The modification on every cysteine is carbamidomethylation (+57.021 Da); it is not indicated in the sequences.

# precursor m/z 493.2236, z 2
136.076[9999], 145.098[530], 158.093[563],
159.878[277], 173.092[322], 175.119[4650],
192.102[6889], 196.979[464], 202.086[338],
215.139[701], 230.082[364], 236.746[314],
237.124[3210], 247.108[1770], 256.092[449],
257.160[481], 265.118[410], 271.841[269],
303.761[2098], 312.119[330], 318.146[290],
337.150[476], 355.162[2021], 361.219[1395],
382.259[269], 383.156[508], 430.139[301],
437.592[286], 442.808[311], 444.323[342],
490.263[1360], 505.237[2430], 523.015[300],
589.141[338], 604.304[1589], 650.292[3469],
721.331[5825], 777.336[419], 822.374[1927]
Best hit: YTACESVR
Assignment confidence: very strong, 99%
Alternatives: -
Modified residues: only the fixed ones
Chemical formula: C40H64N12O15S
Calculated monoisotopic mass: 984.4335 Da
Mass error: -0.8 ppm
Matched intensity: 62%
From protein: Prothrombin (F2, F7BFJ1)
Location: 88-95
Protein's organism: Equus caballus
Annotated peaks:
immonium Y 136.076
internal-TA-CO 145.098
y1-NH3 158.093
internal-TA 173.092
y1 175.119
a2 237.124
b2-H2O 247.108
y2-NH3 257.160
b2 265.118
b3-H2O 318.146
y3 361.219
y4 490.263
y5 650.292
y6 721.331
y7 822.374

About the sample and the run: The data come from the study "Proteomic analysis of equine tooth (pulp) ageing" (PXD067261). Derived from Equus caballus. The sample: material: dental pulp of cheek tooth; extract: guanidine hydrochloride extract. Protein digestion was performed with trypsin. What were the spectra measured on? Q Exactive HF.